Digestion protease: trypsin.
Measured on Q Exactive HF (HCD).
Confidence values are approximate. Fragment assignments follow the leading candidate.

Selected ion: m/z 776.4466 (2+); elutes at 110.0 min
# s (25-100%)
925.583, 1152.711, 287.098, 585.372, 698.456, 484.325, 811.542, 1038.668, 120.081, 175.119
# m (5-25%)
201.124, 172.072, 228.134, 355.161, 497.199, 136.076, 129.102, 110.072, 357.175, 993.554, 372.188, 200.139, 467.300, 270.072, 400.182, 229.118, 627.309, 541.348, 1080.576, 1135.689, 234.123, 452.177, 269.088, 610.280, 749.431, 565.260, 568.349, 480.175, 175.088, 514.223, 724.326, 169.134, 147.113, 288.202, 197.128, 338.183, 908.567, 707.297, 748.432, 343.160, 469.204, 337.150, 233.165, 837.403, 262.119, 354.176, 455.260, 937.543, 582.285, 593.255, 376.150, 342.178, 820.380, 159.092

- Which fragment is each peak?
  175.12	y1 +R
288.20	y2 +L
484.33	y4 +PV
585.37	y5 +T
698.46	y6 +I
811.54	y7 +L
925.58	y8 +N
1038.67	y9 +L
1152.71	y10 +N
172.07	b2 +GN
287.10	b3 +D
400.18	b4 +I
514.22	b5 +N
627.31	b6 +L
467.30	y4-NH3
568.35	y5-NH3
1135.69	y10-NH3
269.09	b3-H2O
270.07	b3-NH3
497.20	b5-NH3
610.28	b6-NH3
724.33	b7-NH3
837.40	b8-NH3
372.19	a4
169.13	int PV-CO
197.13	int PV
200.14	int IN-CO
201.12	int DI-CO
228.13	int IN
229.12	int DI
342.18	int NLN
343.16	int NDI
455.26	int INLN

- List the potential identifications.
  GNDINLNLITPVLR
Reliability: confident

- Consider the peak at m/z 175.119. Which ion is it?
  The m/z 175.119 peak is y1, meaning the last residue (R), charge 1+.

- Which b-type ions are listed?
  b2, b3, b4, b5 and b6.

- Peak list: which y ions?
  y1, y2, y4, y5, y6, y7, y8, y9 and y10.